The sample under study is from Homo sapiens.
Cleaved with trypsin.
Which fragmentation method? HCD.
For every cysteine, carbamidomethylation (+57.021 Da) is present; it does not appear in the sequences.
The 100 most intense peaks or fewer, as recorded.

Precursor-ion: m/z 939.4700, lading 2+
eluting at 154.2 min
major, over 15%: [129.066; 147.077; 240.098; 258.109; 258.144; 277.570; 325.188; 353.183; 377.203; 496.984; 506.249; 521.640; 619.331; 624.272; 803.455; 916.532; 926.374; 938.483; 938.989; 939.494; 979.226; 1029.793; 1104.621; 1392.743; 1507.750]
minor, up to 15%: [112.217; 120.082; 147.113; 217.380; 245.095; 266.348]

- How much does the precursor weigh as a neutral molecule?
  The calculation (m/z − 1.00728) × 2 returns 1876.925 Da.

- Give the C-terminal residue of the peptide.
  It is lysine (K).

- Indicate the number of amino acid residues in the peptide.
  Number of residues: 17.

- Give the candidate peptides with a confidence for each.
  - EQLDSSNSTIAILQ(deam)TEK, probability 0.99

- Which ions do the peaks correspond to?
  * 147.113 = y1
* 240.098 = b2-H2O
* 258.109 = b2
* 258.144 = y2-H2O
* 353.183 = b3-H2O
* 377.203 = y3
* 506.249 = y4
* 619.331 = y5
* 803.455 = y7
* 916.532 = y8
* 1104.621 = y10
* 1392.743 = y13
* 1507.750 = y14

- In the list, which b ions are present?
  b2.

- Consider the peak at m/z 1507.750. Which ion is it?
  m/z 1507.750 is identified as y14, representing the last 14 residues (DSSNSTIAILQTEK), charge 1+.